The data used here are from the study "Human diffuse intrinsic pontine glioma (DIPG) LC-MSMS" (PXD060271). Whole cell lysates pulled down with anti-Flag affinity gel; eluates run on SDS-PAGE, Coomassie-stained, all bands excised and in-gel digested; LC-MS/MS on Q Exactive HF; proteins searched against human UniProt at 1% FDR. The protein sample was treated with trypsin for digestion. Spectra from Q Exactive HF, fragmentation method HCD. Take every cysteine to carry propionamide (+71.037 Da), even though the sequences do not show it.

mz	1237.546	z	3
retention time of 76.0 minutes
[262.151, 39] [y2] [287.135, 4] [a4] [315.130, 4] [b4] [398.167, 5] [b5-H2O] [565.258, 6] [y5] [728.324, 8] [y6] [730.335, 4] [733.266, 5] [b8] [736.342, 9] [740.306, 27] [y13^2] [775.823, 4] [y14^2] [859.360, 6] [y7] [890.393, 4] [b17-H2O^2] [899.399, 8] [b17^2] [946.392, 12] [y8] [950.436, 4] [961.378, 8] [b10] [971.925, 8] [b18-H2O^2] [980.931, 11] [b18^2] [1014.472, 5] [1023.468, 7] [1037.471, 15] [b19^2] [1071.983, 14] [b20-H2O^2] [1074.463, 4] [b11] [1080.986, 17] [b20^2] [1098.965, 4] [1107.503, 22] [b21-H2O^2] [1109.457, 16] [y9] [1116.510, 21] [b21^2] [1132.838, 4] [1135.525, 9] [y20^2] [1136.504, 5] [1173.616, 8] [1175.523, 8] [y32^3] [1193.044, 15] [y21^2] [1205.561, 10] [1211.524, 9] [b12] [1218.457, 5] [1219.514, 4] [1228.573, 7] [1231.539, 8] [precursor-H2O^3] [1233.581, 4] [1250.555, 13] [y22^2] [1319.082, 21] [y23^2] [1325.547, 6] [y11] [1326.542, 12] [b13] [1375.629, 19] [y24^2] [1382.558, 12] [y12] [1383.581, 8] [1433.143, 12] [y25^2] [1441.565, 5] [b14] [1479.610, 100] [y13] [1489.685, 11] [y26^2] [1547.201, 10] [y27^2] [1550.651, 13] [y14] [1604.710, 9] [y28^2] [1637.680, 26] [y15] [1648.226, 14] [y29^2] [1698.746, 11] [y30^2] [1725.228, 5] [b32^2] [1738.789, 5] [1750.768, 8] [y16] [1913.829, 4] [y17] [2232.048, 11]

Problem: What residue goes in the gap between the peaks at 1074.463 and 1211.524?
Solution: The gap amounts to 137.061; the matching residue is histidine (H) at residue mass 137.059.

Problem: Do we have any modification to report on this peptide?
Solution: No, none to report.

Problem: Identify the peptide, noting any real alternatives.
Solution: ADGATSDDLDLHDDRLSYLSAPGSEYSMYSTDSR
Probability: 0.99